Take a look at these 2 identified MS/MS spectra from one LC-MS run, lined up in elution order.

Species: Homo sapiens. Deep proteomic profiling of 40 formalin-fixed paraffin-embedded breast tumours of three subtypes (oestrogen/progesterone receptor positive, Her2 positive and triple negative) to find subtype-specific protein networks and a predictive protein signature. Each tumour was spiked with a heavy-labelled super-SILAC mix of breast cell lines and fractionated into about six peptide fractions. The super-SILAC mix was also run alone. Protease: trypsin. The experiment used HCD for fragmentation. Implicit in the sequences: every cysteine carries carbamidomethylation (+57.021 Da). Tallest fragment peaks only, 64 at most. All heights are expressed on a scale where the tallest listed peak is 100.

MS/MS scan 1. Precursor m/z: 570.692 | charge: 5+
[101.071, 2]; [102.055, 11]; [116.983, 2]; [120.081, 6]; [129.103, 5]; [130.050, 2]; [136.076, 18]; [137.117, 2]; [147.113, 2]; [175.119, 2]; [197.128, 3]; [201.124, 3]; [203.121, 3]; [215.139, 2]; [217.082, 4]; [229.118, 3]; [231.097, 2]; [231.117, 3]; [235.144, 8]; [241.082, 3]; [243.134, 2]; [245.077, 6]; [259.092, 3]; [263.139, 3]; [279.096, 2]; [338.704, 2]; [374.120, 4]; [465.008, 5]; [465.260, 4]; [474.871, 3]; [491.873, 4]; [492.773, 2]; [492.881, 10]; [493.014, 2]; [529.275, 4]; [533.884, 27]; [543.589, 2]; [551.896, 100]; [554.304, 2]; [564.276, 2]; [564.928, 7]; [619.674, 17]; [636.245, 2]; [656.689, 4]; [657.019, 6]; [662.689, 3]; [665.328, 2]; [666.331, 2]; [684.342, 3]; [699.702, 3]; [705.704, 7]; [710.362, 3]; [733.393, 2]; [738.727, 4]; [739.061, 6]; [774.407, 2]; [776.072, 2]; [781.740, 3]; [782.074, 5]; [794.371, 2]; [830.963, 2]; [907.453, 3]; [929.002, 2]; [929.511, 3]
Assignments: imm(Q) at 101.071, imm(E) at 102.055, imm(Y) at 136.076, y1 at 175.119, a2 at 235.144, b2 at 263.139, DEE internal at 374.120, y14+++ at 554.304, y16+++ at 619.674, y17+++ at 662.689, y11-NH3++ at 666.331, y18+++ at 705.704, y12++ at 710.362, y19+++ at 738.727, y19+++ iso1 at 739.061, y13++ at 774.407, y20+++ at 781.740, y20+++ iso1 at 782.074, y16++ at 929.002, y16++ iso1 at 929.511
What it could be:
- VYDEEVEEPVLKAEAEKTEQEKTR (90%)

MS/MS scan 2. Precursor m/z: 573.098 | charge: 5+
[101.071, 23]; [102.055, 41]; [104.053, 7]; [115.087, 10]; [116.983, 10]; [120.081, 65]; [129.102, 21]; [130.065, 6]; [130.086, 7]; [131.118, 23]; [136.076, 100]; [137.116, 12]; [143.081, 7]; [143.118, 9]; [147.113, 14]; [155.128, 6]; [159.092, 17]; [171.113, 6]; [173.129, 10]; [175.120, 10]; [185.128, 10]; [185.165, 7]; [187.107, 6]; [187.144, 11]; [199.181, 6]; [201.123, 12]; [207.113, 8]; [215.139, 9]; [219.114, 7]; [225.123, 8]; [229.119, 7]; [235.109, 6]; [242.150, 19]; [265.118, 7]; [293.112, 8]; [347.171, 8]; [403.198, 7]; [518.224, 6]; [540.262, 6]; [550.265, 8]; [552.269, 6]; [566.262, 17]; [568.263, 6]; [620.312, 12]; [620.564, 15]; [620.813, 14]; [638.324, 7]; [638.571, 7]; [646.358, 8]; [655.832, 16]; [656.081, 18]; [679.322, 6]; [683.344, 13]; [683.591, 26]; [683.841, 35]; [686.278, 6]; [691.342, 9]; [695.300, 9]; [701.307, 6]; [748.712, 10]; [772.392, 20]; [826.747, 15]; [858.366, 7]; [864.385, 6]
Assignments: imm(Q) at 101.071, imm(E) at 102.055, y1-H2O at 129.102, y1-NH3 at 130.086, imm(Y) at 136.076, y1 at 147.113, imm(W) at 159.092, b2-NH3 at 225.123, b2 at 242.150, y5 at 646.358, y19+++ at 748.712, y20+++ at 772.392, y21+++ at 826.747
What it could be:
- LQAAYAGDKADDIQKRENEVLEAWK (90%)